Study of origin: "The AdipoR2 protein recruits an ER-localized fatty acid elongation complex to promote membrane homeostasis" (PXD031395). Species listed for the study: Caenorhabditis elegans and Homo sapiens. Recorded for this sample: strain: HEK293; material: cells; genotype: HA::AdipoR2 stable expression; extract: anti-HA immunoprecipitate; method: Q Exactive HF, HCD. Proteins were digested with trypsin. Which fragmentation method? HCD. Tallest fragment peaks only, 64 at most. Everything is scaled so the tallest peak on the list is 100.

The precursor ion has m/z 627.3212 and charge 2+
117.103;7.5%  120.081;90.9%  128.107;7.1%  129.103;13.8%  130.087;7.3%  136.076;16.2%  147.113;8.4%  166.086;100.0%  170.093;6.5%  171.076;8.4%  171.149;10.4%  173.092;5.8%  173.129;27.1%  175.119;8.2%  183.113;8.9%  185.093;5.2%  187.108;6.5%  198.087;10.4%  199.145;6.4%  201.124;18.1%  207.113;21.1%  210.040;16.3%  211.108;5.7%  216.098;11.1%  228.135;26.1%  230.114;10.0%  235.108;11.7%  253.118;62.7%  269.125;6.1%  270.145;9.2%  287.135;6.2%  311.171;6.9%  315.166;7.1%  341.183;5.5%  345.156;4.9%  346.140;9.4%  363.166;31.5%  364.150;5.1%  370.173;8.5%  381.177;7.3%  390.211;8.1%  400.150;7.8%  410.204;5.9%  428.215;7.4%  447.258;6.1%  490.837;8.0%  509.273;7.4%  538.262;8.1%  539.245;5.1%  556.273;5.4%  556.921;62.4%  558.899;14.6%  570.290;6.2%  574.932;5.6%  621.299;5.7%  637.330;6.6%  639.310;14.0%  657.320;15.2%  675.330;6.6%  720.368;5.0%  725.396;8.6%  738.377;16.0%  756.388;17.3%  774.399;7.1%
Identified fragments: 166.086 is y1 | 253.118 is y2 | 381.177 is y3 | 201.124 is b2 | 675.330 is b7 | 774.399 is b8 | 235.108 is y2-H2O | 363.166 is y3-H2O | 364.150 is y3-NH3 | 183.113 is b2-H2O | 311.171 is b3-H2O | 570.290 is b6-H2O | 657.320 is b7-H2O | 756.388 is b8-H2O | 173.129 is a2 | 171.149 is int. VV-CO | 187.108 is int. SV | 198.087 is int. QS-H2O | 199.145 is int. VV | 216.098 is int. QS | 228.135 is int. VQ | 230.114 is int. TQ | 269.125 is int. TQG-H2O | 287.135 is int. TQG | 315.166 is int. VQS | 120.081 is imm F
Suggested sequence: VTQGTTSVVQSF, probability 99%
Modified residues: none | Molecular formula: C54H88N14O20 | Calculated monoisotopic mass: 1252.6299 Da | Error: -1.7 ppm | Cleavages seen: 6 of 11 | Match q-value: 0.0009 | Observed mass: 1252.628 Da | Order not shown by the fragments: V1-T2, Q3-S7